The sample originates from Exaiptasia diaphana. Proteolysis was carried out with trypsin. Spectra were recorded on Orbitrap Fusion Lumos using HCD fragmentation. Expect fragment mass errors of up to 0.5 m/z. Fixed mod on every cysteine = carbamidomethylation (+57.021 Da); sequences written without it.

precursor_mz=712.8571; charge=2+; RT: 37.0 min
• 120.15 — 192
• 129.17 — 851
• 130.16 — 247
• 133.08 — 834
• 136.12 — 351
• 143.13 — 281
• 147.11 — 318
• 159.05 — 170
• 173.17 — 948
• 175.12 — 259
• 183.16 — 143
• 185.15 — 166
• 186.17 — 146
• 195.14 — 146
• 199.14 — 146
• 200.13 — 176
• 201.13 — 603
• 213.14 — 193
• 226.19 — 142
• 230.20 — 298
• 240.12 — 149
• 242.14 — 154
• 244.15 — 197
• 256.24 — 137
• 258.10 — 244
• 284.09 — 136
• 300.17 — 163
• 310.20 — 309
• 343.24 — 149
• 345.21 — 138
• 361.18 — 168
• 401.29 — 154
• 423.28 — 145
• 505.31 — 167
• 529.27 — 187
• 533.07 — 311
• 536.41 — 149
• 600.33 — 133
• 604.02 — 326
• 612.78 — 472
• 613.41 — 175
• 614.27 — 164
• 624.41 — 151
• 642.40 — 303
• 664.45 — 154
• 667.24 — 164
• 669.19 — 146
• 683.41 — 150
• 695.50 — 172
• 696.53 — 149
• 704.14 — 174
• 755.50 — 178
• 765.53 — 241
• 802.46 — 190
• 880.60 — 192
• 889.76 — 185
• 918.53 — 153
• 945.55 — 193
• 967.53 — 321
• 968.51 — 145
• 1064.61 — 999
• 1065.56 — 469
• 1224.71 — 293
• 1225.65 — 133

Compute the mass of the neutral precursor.
1423.700 Da. Working: subtract the proton mass 1.00728 from the m/z, then multiply by 2.

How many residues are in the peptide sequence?
Its length is 12 residues.

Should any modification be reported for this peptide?
No, there is none to report.

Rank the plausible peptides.
TVCPSDTQLLYK
Est. probability: 0.99

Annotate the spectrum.
y1-H2O 129.17, immonium Y 136.12, y1 147.11, a2 173.17, b2-H2O 183.16, b2 201.13, y2 310.20, b3-H2O 343.24, b3 361.18, y3 423.28, y9++ 533.07, y4 536.41, y10-H2O++ 604.02, y10++ 612.78, y5 664.45, parent-H2O++ 704.14, y6 765.53, y7 880.60, y8 967.53, y8 isotope 968.51, y9 1064.61, y9 isotope 1065.56, y10 1224.71, y10 isotope 1225.65